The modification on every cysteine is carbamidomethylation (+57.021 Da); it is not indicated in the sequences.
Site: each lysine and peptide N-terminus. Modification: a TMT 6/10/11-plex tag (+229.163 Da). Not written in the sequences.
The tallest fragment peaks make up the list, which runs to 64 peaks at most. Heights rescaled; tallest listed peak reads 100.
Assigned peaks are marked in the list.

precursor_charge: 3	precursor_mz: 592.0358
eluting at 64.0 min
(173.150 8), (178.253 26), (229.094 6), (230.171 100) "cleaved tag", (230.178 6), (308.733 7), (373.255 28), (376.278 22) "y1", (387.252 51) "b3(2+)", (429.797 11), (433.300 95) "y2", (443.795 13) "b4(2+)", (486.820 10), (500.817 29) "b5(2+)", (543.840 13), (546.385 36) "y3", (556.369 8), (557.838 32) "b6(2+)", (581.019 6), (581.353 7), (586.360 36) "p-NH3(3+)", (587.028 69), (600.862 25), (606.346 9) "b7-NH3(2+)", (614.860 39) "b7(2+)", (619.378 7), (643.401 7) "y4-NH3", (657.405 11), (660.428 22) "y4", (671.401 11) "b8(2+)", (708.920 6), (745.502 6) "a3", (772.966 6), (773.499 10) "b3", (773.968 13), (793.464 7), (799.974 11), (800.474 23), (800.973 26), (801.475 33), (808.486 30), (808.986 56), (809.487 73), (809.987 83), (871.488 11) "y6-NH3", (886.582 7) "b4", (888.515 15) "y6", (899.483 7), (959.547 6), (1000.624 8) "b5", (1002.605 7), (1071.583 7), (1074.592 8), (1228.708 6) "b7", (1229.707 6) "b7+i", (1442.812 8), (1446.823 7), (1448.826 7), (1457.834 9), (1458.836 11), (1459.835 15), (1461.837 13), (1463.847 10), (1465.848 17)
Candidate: GKEINNNLGK
Confidence: almost certain, 99%
Chemical formula: C69[13C]12H139N18[15N]3O22
Calculated monoisotopic mass: 1773.0717 Da
Mass error: +7.8 ppm
Bonds covered: 7 of 9
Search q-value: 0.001
Protein's organism: Desulfitobacterium hafniense
Order taken from the database: G1-E3

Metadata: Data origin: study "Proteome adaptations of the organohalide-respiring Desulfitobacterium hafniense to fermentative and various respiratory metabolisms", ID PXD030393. The sample comes from Desulfitobacterium hafniense DCB-2. Conditions of this sample: strain: DCB-2; material: cells; extract: OFF-Gel peptide fraction; fraction: 11. Proteolytic enzyme: trypsin. Spectra from Orbitrap Fusion Lumos, fragmentation method HCD.